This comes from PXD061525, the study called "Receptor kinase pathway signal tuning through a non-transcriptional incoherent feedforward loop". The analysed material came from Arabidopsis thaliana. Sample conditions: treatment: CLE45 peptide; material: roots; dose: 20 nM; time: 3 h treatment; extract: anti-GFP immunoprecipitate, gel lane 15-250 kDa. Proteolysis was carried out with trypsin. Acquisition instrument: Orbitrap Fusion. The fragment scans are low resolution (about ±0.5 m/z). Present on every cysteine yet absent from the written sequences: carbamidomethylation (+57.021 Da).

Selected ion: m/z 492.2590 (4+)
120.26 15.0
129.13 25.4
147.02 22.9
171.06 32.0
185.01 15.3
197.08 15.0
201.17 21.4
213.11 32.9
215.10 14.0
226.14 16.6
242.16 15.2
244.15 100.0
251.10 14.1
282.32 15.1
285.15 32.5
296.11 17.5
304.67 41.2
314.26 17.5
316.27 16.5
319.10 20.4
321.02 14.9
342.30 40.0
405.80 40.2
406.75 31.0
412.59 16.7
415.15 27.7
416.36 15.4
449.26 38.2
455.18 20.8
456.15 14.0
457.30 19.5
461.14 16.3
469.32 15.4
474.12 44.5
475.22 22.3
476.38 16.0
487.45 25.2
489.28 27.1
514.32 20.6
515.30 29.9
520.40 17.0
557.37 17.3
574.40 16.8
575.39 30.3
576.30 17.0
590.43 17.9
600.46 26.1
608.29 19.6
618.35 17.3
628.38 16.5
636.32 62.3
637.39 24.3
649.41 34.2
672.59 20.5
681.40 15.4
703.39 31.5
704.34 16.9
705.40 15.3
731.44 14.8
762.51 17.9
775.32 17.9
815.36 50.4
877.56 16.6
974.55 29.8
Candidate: FHGFFIPDIEYLKDPK (0.99)
PTMs: none; Chemical formula: C97H136N20O24; Precursor error: +1.7 ppm; Cleavages seen: 8 of 15; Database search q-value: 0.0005; Stretches of unproven order: F1-H2, I6-Y11, K13-D14
Peak labels: 244.15 y2; 636.32 b5; 342.30 b3; 285.15 b2; 575.39 b14^3+; 489.28 b4; 600.46 y5; 129.13 y1-18; 487.45 y4; 637.39 b5 13C; 147.02 y1; 314.26 a3; 618.35 b5-18; 226.14 y2-18; 469.32 y4-18; 731.44 b6-18 or b12-18^2+